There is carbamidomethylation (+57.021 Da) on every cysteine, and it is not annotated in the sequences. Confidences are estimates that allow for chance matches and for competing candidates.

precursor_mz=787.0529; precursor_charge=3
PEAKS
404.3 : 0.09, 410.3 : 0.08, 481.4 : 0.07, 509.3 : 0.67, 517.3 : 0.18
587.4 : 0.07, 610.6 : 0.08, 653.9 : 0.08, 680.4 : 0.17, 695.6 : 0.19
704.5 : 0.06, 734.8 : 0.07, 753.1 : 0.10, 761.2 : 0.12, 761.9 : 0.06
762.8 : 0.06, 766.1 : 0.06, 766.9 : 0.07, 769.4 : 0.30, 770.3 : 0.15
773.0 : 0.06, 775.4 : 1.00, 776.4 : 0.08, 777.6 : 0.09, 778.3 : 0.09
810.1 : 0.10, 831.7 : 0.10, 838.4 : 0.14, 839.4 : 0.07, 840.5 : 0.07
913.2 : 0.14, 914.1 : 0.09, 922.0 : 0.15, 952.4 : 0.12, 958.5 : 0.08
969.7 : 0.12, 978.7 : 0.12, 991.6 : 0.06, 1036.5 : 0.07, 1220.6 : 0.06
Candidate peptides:
1. KGETLFVTDLDSTNGTYINDR (0.90)
Theoretical neutral mass: 2358.1339 Da | Mass error: +1.2 ppm | Explained intensity: 56% | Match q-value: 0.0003 | From protein: FHA domain-containing protein (KP509_08G030800, A0A8T2UCX7) | Location: 133-153 | Order not shown by the fragments: K1-V7, T8-D9, L10-D11, G15-T16, N19-R21
Peak annotations:
m/z 775.4: b7
m/z 695.6: b13-H2O++
m/z 517.3: y4
m/z 680.4: y5
m/z 922.0: b17++
m/z 838.4: y7
m/z 913.2: b17-H2O++
m/z 978.7: b18++
m/z 969.7: b18-H2O++
m/z 952.4: y8
m/z 831.7: b16-H2O++
m/z 404.3: y3
m/z 610.6: b11++
m/z 653.9: b12++
m/z 776.4: b7 13C
m/z 840.5: b16++
m/z 1036.5: y9-NH3
m/z 839.4: y7 13C
m/z 704.5: b13++
m/z 991.6: b9

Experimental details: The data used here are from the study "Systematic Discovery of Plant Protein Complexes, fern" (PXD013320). Origin (species): Ceratopteris richardii. Sample conditions: run type: fraction series; material: frond extract; extract: native extract, size exclusion chromatography. Digestion was done with trypsin. Acquisition was done on Orbitrap Fusion. Low-resolution MS/MS; allow 0.5 m/z on fragment masses.